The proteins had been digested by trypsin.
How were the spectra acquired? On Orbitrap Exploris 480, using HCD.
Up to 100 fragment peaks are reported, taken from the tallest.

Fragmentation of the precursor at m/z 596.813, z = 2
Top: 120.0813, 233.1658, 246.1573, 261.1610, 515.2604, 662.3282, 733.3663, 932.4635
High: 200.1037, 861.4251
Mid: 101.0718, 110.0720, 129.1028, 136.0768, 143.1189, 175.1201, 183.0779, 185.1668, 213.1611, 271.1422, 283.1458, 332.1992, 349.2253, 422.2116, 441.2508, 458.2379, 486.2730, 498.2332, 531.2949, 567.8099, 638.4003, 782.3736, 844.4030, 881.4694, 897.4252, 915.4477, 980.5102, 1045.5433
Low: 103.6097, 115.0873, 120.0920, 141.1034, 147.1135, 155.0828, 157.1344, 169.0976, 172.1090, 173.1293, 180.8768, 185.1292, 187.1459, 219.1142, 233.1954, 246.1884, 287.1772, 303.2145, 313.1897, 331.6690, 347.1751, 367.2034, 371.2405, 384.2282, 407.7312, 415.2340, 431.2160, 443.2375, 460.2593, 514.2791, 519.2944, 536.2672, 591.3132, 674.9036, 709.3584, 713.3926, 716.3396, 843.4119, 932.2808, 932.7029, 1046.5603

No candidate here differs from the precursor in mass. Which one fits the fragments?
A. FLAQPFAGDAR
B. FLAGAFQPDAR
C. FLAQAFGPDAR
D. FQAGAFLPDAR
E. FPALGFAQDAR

Answer: C, FLAQAFGPDAR. Matches (b and y ions) = 10 for A, 11 for B, 15 for C, 5 for D and 4 for E.

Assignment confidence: confident, 99%
Interpreted peaks:
immonium Q	101.0718
immonium F	120.0813
internal GP	155.0828
internal LA-CO	157.1344
internal AQ-CO	172.1090
y1	175.1201
internal LA	185.1292
internal AQ	200.1037
internal AF	219.1142
a2	233.1658
y2	246.1573
b2	261.1610
internal AQA	271.1422
internal LAQ	313.1897
y6++	331.6690
b3	332.1992
internal QAF	347.1751
internal LAQA	384.2282
y8-H2O++	422.2116
y8++	431.2160
y4	458.2379
b4	460.2593
y5-NH3	498.2332
y5	515.2604
b5	531.2949
y6	662.3282
y7-NH3	716.3396
y7	733.3663
y8-H2O	843.4119
y8-NH3	844.4030
y8	861.4251
y9	932.4635
y10	1045.5433